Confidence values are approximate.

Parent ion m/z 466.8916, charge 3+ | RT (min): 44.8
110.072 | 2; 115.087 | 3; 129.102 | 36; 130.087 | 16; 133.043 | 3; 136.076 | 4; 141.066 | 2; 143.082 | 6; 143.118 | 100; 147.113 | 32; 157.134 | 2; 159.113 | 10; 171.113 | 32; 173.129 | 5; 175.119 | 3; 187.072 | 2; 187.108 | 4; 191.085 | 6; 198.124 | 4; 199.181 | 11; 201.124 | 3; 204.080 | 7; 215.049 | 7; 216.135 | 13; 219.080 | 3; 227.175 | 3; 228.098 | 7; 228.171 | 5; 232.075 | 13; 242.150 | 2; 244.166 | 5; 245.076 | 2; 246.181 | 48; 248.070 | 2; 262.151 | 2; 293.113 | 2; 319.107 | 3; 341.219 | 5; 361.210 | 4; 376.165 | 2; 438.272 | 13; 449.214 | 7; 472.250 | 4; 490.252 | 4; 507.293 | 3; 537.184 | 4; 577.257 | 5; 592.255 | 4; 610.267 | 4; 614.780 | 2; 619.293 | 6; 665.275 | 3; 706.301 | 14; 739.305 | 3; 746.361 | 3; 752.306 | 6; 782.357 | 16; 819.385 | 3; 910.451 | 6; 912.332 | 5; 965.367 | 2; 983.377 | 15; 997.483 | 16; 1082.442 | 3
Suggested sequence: AVAC(+57.02)SKYEEDVK
Confidence: 99%
Modifications: carbamidomethylation on C4
Formula: C59H95N15O22S
Mass error: +2.3 ppm
Protein match: Pre-mRNA-splicing factor SLU7 (SLU7, O95391)
Measured neutral mass: 1397.653 Da
Stretches of unproven order: A1-V2
Assigned peaks:
- 147.11: y1
- 246.18: y2
- 361.21: y3
- 490.25: y4
- 619.29: y5
- 782.36: y6
- 910.45: y7
- 997.48: y8
- 614.78: y10++
- 171.11: b2
- 242.15: b3
- 129.10: y1-H2O
- 130.09: y1-NH3
- 228.17: y2-H2O
- 143.12: a2
- 198.12: internal-SK-H2O
- 204.08: internal-AC(+57.02)-CO
- 216.14: internal-SK
- 232.08: internal-AC(+57.02)
- 245.08: internal-ED
- 248.07: internal-C(+57.02)S
- 293.11: internal-YE
- 319.11: internal-AC(+57.02)S
- 376.17: internal-C(+57.02)SK
- 537.18: internal-YEED
- 133.04: immonium C(cam)
- 136.08: immonium Y

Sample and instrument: The specimen is from Homo sapiens. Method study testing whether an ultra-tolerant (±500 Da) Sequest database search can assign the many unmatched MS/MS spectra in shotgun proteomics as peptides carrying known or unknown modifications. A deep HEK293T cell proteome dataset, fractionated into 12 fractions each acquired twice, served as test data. The sample: strain: HEK293T; material: cells; method: Q Exactive, data-dependent MS/MS. Proteolysis: trypsin. Tandem mass spectra were obtained by HCD.